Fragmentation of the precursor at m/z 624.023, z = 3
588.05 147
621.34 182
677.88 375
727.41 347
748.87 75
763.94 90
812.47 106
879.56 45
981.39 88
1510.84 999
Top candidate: VDNPHALRPAAVLVGLVE
Estimated confidence: fair
Runners-up: none
Observed mass: 1869.047 Da
What each peak is: b12++ at 621.34, b13++ at 677.88, b14++ at 727.41, b15+ at 1510.84, b16++ at 812.47

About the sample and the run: Organism: Caulobacter vibrioides NA1000. Sample conditions: strain: NA1000; medium: PYE. Enzyme: trypsin. What were the spectra measured on? timsTOF Pro.